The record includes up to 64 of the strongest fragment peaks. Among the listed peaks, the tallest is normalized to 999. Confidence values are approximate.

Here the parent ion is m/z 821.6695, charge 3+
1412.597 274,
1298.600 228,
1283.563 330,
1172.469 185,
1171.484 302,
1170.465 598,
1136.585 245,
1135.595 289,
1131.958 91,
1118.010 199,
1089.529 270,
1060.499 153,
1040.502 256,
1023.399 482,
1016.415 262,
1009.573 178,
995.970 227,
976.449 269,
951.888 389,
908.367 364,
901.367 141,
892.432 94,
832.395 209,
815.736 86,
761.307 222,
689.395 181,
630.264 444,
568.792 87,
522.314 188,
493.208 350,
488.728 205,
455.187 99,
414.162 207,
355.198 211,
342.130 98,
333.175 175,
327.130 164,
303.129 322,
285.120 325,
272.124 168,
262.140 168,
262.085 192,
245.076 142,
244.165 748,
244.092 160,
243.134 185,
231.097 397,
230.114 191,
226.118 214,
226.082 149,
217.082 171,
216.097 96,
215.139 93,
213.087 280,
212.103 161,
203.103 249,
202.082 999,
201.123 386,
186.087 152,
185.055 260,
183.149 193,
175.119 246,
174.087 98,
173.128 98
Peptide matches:
1. SNTEETC[Carbamidomethyl]TQELFDFMHC[Carbamidomethyl]ADK 99%
PTMs: carbamidomethylation on C7 and carbamidomethylation on C17 | Monoisotopic mass: 2461.9825 Da | Precursor error: +1.7 ppm | Matched intensity: 53% | Backbone bonds with an ion: 15 of 19 | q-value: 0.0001 | Source protein: Ubiquinol-cytochrome C reductase hinge domain-containing protein (TRIADDRAFT_63457, B3RIF7) | Location: 86-105 | Neutral mass: 2461.987 Da
Interpreted peaks:
- 202.08: b2
- 1170.47: y9
- 1023.40: y8
- 630.26: y5
- 231.10: internal TE
- 951.89: y15^2
- 908.37: y7
- 493.21: y4
- 1283.56: y10
- 285.12: b3-18
- 303.13: b3
- 213.09: internal TE-18
- 1412.60: y11
- 1016.42: y16^2
- 185.06: b2-17
- 203.10: internal TE-28
- 761.31: y6
- 414.16: b4-18
- 262.09: internal TC[Carbamidomethyl]
- 230.11: internal TQ
- 243.13: internal EL
- 333.18: y3
- 262.14: y2
- 212.10: internal TQ-18
- 901.37: y14^2
- 174.09: a2
- 216.10: internal NT
- 215.14: internal EL-28

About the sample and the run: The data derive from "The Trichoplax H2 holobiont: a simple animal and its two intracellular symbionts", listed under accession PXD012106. Organism: Trichoplax sp. H2. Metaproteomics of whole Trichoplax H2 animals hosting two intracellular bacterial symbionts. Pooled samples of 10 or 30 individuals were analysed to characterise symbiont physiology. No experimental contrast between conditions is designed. The enzyme used for digestion was trypsin. Instrument and fragmentation method: Q Exactive, HCD.